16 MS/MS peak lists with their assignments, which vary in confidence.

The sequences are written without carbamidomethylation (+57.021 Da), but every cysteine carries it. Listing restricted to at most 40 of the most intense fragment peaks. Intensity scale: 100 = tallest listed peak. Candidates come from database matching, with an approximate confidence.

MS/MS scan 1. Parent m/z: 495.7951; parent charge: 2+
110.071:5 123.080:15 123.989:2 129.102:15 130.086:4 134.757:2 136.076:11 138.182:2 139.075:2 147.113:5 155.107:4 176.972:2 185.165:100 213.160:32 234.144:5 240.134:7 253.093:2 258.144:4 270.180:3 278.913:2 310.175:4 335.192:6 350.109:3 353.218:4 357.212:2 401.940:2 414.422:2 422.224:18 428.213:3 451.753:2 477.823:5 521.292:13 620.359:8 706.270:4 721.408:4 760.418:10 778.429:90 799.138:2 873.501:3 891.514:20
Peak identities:
  129.102 y1-H2O
  130.086 y1-NH3
  147.113 y1
  185.165 a2
  213.160 b2
  234.144 y2
  240.134 int(GTV-H2O)
  258.144 int(GTV)
  270.180 b3
  335.192 y3
  353.218 b4-H2O
  357.212 int(GTVV)
  422.224 y4
  521.292 y5
  620.359 y6
  721.408 y7
  760.418 y8-H2O
  778.429 y8
  873.501 y9-H2O
  891.514 y9
Candidates, best first: {"VLGTVVSTSK": "99%"}
Elemental formula: C43H79N11O15; Precursor error: -0.1 ppm; From protein: Carboxysome shell vertex protein CcmL (ccmL, P72759); Measured neutral mass: 989.576 Da; Residues the ladder does not order: none

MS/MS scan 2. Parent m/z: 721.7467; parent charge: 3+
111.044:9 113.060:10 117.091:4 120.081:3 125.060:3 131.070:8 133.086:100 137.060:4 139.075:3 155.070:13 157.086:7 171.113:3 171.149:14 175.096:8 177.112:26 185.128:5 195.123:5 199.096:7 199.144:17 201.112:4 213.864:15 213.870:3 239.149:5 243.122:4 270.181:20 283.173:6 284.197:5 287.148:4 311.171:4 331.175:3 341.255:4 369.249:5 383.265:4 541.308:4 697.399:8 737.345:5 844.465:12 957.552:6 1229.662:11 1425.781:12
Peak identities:
  120.081 immonium F
  171.149 a2
  199.144 b2
  270.181 b3
  284.197 int(AVL)
  311.171 int(NPV)
  341.255 a4
  369.249 b4
  383.265 int(VAVL)
  541.308 y5
  697.399 y7
  844.465 y8
  957.552 y9
  1229.662 y12
  1425.781 y14
Candidates, best first: {"VVAVLAANPVNSAIFGVSGLHK": "90%"}
Elemental formula: C99H163N27O27; Precursor error: -1.3 ppm; From protein: Slr1506 protein (slr1506, P73946); Measured neutral mass: 2162.218 Da; Residues the ladder does not order: L5-N8, P9-V10, N11-A13, G16-V17, S18-K22

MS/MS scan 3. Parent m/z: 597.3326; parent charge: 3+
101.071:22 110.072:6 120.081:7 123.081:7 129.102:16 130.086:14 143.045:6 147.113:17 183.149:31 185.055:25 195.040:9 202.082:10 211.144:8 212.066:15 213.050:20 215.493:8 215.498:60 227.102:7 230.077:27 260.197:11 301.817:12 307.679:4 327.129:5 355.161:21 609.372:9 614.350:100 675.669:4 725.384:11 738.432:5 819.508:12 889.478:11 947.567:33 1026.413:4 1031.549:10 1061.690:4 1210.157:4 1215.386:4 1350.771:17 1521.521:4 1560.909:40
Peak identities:
  101.071 immonium Q
  129.102 y1-H2O
  130.086 y1-NH3
  147.113 y1
  183.149 int(PL-CO)
  202.082 a2
  211.144 int(PL)
  212.066 b2-H2O
  213.050 b2-NH3
  227.102 int(EP)
  230.077 b2
  260.197 y2
  307.679 y5^2
  327.129 b3
  355.161 int(QPE)
  609.372 int(PLLRE)
  614.350 y5
  725.384 y6-NH3
  1031.549 b9-NH3
  1350.771 y11
  1560.909 y13
Candidates, best first: {"DNPLLREPLQPEQIK": "90%"}
Elemental formula: C79H132N22O25; Precursor error: +1.4 ppm; From protein: Probable phosphoketolase (slr0453, P74690); Measured neutral mass: 1788.976 Da; Residues the ladder does not order: D1-N2, L5-Q10, P11-Q13

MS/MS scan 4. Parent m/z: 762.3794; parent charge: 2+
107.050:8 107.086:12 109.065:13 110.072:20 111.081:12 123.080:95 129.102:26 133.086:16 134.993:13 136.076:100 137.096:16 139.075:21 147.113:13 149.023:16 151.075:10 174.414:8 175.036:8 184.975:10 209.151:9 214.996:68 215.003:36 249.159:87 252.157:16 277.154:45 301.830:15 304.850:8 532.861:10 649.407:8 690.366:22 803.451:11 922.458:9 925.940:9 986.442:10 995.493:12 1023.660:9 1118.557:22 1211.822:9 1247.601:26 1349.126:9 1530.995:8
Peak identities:
  129.102 y1-H2O
  136.076 immonium Y
  147.113 y1
  249.159 a2
  277.154 b2
  690.366 y6
  803.451 y7
  1118.557 y10
  1247.601 y11
Candidates, best first: {"YLEGEEISIDDIK": "90%"}
Elemental formula: C67H106N14O26; Precursor error: +2.6 ppm; From protein: Elongation factor G 1 (fusA, P28371); Measured neutral mass: 1522.744 Da; Residues the ladder does not order: Y1-L2, G4-E6, S8-I12

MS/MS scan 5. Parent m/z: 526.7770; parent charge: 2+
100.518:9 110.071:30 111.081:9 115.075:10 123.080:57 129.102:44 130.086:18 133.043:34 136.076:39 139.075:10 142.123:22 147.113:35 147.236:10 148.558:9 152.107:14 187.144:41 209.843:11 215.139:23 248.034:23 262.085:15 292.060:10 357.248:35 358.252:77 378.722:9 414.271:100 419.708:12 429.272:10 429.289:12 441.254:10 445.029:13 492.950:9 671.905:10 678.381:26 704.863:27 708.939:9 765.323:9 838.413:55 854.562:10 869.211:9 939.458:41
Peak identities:
  129.102 y1-H2O
  130.086 y1-NH3
  133.043 immonium C(cam)
  136.076 immonium Y
  147.113 y1
  187.144 a2
  215.139 b2
  262.085 int(TC)
  414.271 y4
  419.708 y7^2
  678.381 y6
  838.413 y7
  939.458 y8
Candidates, best first: {"LTCTYPGIK": "99%"}
Elemental formula: C47H77N11O14S; Precursor error: +2.1 ppm; From protein: Phosphoribulokinase (prk, P37101); Measured neutral mass: 1051.539 Da; Residues the ladder does not order: T4-Y5, P6-I8

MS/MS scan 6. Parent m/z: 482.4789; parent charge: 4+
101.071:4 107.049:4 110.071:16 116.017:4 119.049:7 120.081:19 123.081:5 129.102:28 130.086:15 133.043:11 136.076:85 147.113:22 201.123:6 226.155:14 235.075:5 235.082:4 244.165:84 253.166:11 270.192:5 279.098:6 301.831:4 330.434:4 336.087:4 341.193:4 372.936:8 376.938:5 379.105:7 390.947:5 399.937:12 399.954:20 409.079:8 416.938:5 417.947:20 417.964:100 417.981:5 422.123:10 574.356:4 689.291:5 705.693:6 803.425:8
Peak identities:
  101.071 immonium Q
  110.071 immonium H
  120.081 immonium F
  129.102 y1-H2O
  130.086 y1-NH3
  133.043 immonium C(cam)
  136.076 immonium Y
  147.113 y1
  226.155 y2-H2O
  244.165 y2
  253.166 b2-NH3
  270.192 b2
  279.098 int(YD)
Candidates, best first: {"LRQTGFNHYQCYDPK": "60%", "none of these": "40%"}
Measured neutral mass: 1925.886 Da

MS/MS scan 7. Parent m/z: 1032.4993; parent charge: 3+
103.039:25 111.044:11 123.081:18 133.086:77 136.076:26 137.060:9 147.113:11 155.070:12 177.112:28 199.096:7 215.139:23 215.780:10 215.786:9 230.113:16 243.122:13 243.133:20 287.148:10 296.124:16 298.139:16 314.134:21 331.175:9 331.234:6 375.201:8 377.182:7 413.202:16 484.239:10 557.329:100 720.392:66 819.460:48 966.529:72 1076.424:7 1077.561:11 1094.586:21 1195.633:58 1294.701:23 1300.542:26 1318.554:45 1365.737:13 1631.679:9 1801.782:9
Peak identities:
  136.076 immonium Y
  147.113 y1
  215.139 a2
  230.113 int(TQ)
  243.133 b2
  296.124 int(PSE-H2O)
  298.139 int(PEA)
  314.134 int(PSE)
  331.234 y3
  375.201 int(QFV)
  377.182 int(TQF)
  413.202 int(PSEV)
  484.239 int(PSEVA)
  557.329 y5
  720.392 y6
  819.460 y7
  966.529 y8
  1077.561 y9-NH3
  1094.586 y9
  1195.633 y10
  1294.701 y11
  1300.542 b12-H2O
  1318.554 b12
  1365.737 y12
  1631.679 b15
  1801.782 b17
Candidates, best first: {"ELYSDQEGSHATPSEVAVTQFVYPEAIK": "90%"}
Elemental formula: C138H207N33O48; Precursor error: -0.3 ppm; From protein: Sll0596 protein (sll0596, Q55852); Measured neutral mass: 3094.476 Da; Residues the ladder does not order: E1-L2, Y3-T12, P13-E15, P24-E25, A26-I27

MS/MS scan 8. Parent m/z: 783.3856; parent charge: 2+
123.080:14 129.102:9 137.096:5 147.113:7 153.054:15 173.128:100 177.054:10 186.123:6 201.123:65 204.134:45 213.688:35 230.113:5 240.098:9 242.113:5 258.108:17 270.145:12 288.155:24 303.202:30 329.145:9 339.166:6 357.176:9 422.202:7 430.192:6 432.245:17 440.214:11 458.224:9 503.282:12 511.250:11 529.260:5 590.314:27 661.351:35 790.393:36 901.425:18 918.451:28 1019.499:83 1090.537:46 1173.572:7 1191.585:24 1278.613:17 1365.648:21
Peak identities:
  129.102 y1-H2O
  147.113 y1
  173.128 a2
  186.123 y2-H2O
  201.123 b2
  204.134 y2
  230.113 int(TQ)
  240.098 int(QE-H2O)
  258.108 int(QE)
  270.145 b3-H2O
  288.155 b3
  303.202 y3
  329.145 int(QEA)
  357.176 b4-H2O
  430.192 int(ATQE)
  432.245 y4
  458.224 b5-H2O
  503.282 y5
  529.260 b6-H2O
  590.314 y6
  661.351 y7
  790.393 y8
  901.425 y9-NH3
  918.451 y9
  1019.499 y10
  1090.537 y11
  1173.572 y12-H2O
  1191.585 y12
  1278.613 y13
  1365.648 y14
Candidates, best first: {"SLSSTATQEASAEVGK": "99%"}
Elemental formula: C63H108N18O28; Precursor error: -0.9 ppm; From protein: Large ribosomal subunit protein uL18 (rplR, P73305); Measured neutral mass: 1564.757 Da; Residues the ladder does not order: S1-L2

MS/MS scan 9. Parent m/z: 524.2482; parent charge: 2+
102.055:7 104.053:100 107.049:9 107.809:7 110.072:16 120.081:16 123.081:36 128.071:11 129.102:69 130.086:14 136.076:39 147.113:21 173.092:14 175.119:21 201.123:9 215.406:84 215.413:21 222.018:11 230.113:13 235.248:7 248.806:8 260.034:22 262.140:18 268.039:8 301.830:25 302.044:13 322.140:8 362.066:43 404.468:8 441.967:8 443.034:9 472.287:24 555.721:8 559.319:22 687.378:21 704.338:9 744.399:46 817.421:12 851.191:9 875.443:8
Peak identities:
  104.053 immonium M
  175.119 y1
  472.287 y4
  559.319 y5
  687.378 y6
  744.399 y7
  875.443 y8
Candidates, best first: {"DGMGQSPLSR": "99%"}
Elemental formula: C41H70N14O16S; Precursor error: +0.3 ppm; From protein: Urease subunit alpha (ureC, P73061); Measured neutral mass: 1046.482 Da; Residues the ladder does not order: D1-G2, P7-S9

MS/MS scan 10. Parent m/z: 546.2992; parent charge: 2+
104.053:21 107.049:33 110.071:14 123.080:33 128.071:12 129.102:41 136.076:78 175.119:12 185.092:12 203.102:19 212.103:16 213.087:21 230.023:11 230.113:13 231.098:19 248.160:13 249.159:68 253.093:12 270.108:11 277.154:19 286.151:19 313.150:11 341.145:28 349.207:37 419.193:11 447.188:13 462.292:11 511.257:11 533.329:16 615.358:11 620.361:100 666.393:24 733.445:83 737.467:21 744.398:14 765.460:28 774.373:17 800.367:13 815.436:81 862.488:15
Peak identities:
  129.102 y1-H2O
  212.103 b3-H2O
  230.113 b3
  248.160 y2
  341.145 b4-H2O
  349.207 y3
  462.292 y4
  533.329 y5
  620.361 y6
  733.445 y7
  862.488 y8
Candidates, best first: {"AGTEISAITTK": "99%"}
Elemental formula: C46H82N12O18; Precursor error: -2.9 ppm; From protein: Cyanate hydratase (cynS, Q55367); Measured neutral mass: 1090.584 Da; Residues the ladder does not order: A1-T3, T10-K11

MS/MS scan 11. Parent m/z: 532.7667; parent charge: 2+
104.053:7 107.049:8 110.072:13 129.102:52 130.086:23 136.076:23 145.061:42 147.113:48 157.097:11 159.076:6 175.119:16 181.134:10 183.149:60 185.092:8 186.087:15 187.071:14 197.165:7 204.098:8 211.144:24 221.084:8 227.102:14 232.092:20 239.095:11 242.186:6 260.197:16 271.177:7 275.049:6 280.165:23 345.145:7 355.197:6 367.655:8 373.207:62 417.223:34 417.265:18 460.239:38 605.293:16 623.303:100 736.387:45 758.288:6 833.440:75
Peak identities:
  104.053 immonium M
  129.102 y1-H2O
  130.086 y1-NH3
  145.061 b2
  147.113 y1
  204.098 a3
  232.092 b3
  355.197 y3-H2O
  373.207 y3
  417.223 y7^2
  833.440 y7
Candidates, best first: {"SGSM[Oxidation]SIIEPK": "85%", "none of these": "15%"}
Elemental formula: C44H77N11O17S; Precursor error: -2.9 ppm; From protein: Slr1338 protein (slr1338, P74074); Measured neutral mass: 1063.519 Da; Residues the ladder does not order: S1-G2, M4-I7, E8-P9

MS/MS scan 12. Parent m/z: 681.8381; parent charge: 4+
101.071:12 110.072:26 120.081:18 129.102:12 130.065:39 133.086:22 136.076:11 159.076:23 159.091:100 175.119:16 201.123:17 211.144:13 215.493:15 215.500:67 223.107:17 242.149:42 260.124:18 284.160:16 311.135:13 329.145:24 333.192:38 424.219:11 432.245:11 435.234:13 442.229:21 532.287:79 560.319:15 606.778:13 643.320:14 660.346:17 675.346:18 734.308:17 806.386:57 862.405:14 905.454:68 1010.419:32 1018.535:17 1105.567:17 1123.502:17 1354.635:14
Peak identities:
  101.071 immonium Q
  110.072 immonium H
  136.076 immonium Y
  159.091 immonium W
  175.119 y1
  223.107 a2
  435.234 y3
  532.287 y4
  643.320 y5-NH3
  660.346 y5
  862.405 y7
Candidates, best first: {"SYENRPNNQHLPLIWSDQPPYR": "60%", "none of these": "40%"}
Measured neutral mass: 2723.323 Da

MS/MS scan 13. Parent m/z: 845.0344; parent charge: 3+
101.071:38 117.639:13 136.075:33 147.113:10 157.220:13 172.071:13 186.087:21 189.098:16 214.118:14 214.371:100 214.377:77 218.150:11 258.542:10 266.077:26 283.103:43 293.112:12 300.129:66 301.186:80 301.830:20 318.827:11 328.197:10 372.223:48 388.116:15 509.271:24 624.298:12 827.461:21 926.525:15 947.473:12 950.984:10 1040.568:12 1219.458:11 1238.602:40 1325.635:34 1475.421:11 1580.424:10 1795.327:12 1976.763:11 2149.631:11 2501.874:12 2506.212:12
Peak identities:
  101.071 immonium Q
  136.075 immonium Y
  147.113 y1
  172.071 b2
  218.150 y2
  283.103 b3-NH3
  300.129 b3
  328.197 y3-H2O
  509.271 y4
  624.298 y5
  1238.602 y10
  1325.635 y11
Candidates, best first: {"NGQYEYDGGSHSPQEFIDYQAK": "90%"}
Elemental formula: C111H153N29O40; Precursor error: -0.6 ppm; From protein: Enolase (eno, P77972); Measured neutral mass: 2532.081 Da; Residues the ladder does not order: N1-G2, Y4-H11, P13-I17, Y19-Q20

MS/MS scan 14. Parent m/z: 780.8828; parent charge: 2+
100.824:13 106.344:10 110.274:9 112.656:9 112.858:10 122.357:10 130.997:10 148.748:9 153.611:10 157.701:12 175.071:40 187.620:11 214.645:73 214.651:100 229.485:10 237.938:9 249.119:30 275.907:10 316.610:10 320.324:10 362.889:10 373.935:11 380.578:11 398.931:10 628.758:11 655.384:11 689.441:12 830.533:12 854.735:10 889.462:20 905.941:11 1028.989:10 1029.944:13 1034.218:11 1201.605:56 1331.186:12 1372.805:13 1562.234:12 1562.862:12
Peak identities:
  175.071 b2
  889.462 y8
  1201.605 y11
Candidates, best first: {"SSGQPNTSDIEANIK": "60%", "none of these": "40%"}
Measured neutral mass: 1559.751 Da

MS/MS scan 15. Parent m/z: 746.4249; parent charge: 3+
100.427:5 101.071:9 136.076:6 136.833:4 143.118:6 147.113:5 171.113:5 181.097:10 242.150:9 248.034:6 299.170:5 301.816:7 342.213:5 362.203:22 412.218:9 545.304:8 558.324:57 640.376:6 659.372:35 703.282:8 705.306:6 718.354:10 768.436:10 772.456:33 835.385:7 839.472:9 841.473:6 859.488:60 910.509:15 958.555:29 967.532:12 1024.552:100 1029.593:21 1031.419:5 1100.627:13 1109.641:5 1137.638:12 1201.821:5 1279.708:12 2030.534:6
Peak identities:
  101.071 immonium Q
  143.118 int(GI-CO)
  147.113 y1
  171.113 int(GI)
  242.150 int(IQ)
  299.170 int(AGGI)
  362.203 y4
  412.218 int(PVGAS)
  558.324 y6
  640.376 b5
  659.372 y7
  768.436 b6
  772.456 y8
  839.472 b7
  841.473 y9-H2O
  859.488 y9
  910.509 b8
  958.555 y10
  967.532 b9
  1024.552 b10
  1029.593 y11
  1100.627 y12
  1109.641 a11
  1137.638 b11
  1279.708 b13
Candidates, best first: {"RIQEIQAAGGIAAVSLTPVGASK": "99%"}
Elemental formula: C97H169N29O31; Precursor error: -0.5 ppm; From protein: IMP dehydrogenase subunit (guaB, P73853); Measured neutral mass: 2236.253 Da; Residues the ladder does not order: R1-I5, P18-V19, G20-S22

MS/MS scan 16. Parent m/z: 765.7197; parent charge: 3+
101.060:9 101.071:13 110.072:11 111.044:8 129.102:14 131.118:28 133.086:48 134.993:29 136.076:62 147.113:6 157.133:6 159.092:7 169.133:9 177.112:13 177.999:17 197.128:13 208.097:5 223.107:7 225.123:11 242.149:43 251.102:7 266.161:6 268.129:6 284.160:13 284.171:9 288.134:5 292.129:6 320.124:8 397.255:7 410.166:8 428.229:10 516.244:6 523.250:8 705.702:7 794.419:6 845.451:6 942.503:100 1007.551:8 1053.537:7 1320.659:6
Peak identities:
  101.071 immonium Q
  110.072 immonium H
  129.102 y1-H2O
  136.076 immonium Y
  147.113 y1
  159.092 immonium W
  169.133 int(PV-CO)
  197.128 int(PV)
  223.107 int(SY-CO)
  225.123 b2-NH3
  242.149 b2
  251.102 int(SY)
  266.161 y2-H2O
  284.160 int(PVS)
  284.171 y2
  288.134 int(WT)
  292.129 int(YQ)
  397.255 y3
  428.229 b3
  794.419 b7-H2O
  845.451 y7
  942.503 y8
  1053.537 y9-NH3
  1320.659 y11
Candidates, best first: {"LQWTPVSYSYQPGVYEIHK": "90%"}
Elemental formula: C109H155N25O30; Precursor error: +0.0 ppm; From protein: Putative OxPP cycle protein OpcA (opcA, P73720); Measured neutral mass: 2294.137 Da; Residues the ladder does not order: L1-Q2, T4-Y8, S9-Q11, G13-E16

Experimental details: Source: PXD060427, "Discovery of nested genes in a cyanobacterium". Sample organism: Synechocystis sp. PCC 6803. Cleavage enzyme: trypsin. Run on Q Exactive HF. Multiply charged fragments may be listed at their singly charged m/z, since the data were charge-deconvoluted.